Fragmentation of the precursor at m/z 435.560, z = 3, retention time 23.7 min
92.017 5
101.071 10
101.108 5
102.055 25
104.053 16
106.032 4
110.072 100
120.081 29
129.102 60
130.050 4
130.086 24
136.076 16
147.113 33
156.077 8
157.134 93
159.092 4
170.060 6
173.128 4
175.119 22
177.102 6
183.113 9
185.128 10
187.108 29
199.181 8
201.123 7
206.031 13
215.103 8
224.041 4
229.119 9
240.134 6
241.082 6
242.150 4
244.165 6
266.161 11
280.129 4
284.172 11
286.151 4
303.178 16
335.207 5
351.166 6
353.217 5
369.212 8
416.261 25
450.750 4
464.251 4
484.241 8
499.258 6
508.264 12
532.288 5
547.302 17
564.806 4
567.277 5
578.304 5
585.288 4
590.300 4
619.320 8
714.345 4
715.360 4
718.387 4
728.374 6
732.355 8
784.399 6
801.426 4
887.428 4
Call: (cam)-ALDVMVSTFHK
ID confidence: 0.55
Could also be: EKLQEEMLQR picked at isotope +1 (0.10); ALDVM(cam)VSTFHK (0.10); ALD(cam)VMVSTFHK (0.05)
Observed mass: 1303.658 Da
Ions assigned, taking the likeliest candidate: 101.071 (a1); 101.108 (imm K); 104.053 (imm M); 110.072 (imm H); 120.081 (imm F); 129.102 (y1-H2O); 130.086 (y1-NH3); 147.113 (y1); 242.150 (b2); 266.161 (y2-H2O); 284.172 (y2); 532.288 (y4); 619.320 (y5); 718.387 (y6)

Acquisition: The sample analysed here came from Homo sapiens. Pulverized tendon solubilized in urea/NaCl/ProteaseMAX with bead disruption, reduced, alkylated, trypsin digested overnight, C18 cleanup; C18 EASY-spray nanoLC on Ultimate 3000 with Q Exactive HF, data-dependent HCD; label-free quantification. Conditions of this sample: material: Achilles tendon biopsy; clinical group: acute Achilles tendon rupture; method: C18 nanoLC, Q Exactive HF, data-dependent HCD. Digestion: trypsin. Fragmented using HCD.